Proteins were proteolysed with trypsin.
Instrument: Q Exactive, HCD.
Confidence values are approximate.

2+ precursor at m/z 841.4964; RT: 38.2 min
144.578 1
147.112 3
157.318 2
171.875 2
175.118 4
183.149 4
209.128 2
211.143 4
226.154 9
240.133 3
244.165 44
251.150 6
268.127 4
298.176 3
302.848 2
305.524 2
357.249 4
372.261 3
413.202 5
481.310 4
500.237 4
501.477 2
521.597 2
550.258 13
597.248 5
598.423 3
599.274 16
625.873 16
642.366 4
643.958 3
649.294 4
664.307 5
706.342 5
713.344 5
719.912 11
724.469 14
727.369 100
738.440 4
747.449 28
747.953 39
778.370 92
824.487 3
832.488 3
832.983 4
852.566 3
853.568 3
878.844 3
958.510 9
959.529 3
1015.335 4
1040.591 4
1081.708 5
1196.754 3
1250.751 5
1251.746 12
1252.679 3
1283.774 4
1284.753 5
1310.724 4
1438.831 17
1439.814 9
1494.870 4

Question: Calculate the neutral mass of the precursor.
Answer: The neutral mass is 1680.978 Da, from (m/z − 1.00728) × 2.

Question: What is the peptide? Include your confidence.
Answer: STPLSDTKKPAALKPK
Assignment confidence: 0.99
Runners-up: none

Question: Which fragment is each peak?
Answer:
m/z 147.11: y1
m/z 226.15: y2-H2O
m/z 240.13: int. PAA
m/z 244.17: y2
m/z 268.13: b3-H2O
m/z 298.18: int. PLS
m/z 372.26: y3
m/z 413.20: int. PLSD
m/z 481.31: int. PAALK
m/z 719.91: b14++
m/z 724.47: y7
m/z 738.44: y14-H2O++
m/z 747.45: y14++
m/z 747.95: y14++ isotope
m/z 832.49: parent-H2O++
m/z 832.98: parent-NH3++
m/z 852.57: y8
m/z 853.57: y8 isotope
m/z 958.51: b9
m/z 1081.71: y10
m/z 1196.75: y11
m/z 1283.77: y12
m/z 1310.72: b13
m/z 1438.83: b14

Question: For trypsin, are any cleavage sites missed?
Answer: 1 skipped, after K8.

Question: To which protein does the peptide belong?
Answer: Microtubule-associated protein 1B (Map1b, P15205), residues 740 to 755.

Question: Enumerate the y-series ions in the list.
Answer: y1, y2, y3, y7, y8, y10, y11, y12 and y14.

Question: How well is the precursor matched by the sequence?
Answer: Error in ppm: +0.5 (calculated m/z 841.4960).